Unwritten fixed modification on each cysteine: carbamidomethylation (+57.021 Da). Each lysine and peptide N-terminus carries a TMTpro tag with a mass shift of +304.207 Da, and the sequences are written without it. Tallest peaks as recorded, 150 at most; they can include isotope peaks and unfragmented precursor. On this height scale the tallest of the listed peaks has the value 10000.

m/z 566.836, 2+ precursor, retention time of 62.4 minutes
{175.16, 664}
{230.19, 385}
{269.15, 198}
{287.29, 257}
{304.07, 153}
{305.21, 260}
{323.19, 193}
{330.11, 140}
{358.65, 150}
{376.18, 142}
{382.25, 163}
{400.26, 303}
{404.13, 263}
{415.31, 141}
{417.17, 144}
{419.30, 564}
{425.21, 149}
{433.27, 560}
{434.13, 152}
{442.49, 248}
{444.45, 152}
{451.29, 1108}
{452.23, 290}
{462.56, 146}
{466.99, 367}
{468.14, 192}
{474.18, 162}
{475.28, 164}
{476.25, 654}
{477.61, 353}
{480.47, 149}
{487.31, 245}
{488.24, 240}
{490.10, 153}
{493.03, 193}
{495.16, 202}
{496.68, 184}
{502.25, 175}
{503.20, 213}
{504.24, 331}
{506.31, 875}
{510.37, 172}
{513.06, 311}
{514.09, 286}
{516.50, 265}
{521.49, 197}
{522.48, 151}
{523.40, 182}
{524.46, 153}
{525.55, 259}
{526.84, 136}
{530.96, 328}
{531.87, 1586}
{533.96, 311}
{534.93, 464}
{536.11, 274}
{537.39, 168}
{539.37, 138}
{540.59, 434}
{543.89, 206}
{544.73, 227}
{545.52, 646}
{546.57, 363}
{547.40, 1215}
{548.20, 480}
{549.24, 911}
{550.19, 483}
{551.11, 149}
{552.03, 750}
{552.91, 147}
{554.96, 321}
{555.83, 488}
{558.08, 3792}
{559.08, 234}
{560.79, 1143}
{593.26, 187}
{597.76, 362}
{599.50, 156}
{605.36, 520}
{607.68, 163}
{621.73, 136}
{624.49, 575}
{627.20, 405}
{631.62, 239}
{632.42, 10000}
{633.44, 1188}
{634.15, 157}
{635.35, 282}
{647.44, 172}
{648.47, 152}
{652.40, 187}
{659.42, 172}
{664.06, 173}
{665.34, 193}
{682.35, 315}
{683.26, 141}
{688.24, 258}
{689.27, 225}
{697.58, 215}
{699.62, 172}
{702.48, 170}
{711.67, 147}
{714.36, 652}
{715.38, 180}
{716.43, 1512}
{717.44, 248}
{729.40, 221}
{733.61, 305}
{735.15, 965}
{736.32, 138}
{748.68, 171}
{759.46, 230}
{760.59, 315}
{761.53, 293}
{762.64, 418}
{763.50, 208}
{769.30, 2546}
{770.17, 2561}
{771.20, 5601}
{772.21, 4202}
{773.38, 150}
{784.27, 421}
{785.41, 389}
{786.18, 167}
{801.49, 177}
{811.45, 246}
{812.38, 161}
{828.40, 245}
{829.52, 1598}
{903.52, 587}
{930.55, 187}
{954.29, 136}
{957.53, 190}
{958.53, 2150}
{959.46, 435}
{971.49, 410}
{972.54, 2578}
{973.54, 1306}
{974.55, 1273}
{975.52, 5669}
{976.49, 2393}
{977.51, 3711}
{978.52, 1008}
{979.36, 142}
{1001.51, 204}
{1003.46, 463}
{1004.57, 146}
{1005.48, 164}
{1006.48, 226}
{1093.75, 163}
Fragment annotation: 175.16: y1 +R, 714.36: y6, 419.30: b1 +N, 506.31: b2 +S, 716.43: b4 +PL, 829.52: b5 +L, 958.53: b6 +E, 400.26: y3-NH3, 811.45: b5-H2O, 558.08: precursor-H2O^2, 715.38: y6 M+1, 717.44: b4 M+1, 812.38: b5-H2O M+1, 959.46: b6 M+1
Candidate: NSPLLER - 90%
Mods: only the fixed ones | Elemental formula: C43[13C]7H86N12[15N]2O15 | Matched intensity: 14% | Bonds covered: 5 of 6 | Protein: Serine/threonine-protein kinase MARK2 (MARK2, Q7KZI7) | Position in protein: 485-491 | Species: Homo sapiens | Residues the ladder does not order: P3-L4

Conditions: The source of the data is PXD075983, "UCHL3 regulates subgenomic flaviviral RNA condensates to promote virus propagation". Sample species: Homo sapiens. Conditions of this sample: strain: HEK293; material: streptavidin pulldown of cell lysate; extract: biotinylated proteins (BASU proximity labelling, streptavidin enrichment); mixed conditions: ZIKV sfRNA-BoxB or control RNA motif, Zika virus or mock infection. Digestion of the proteins employed trypsin. Mass spectrometer: Q Exactive HF. Fragmentation method: CID. Low-resolution MS/MS; allow 0.5 m/z on fragment masses.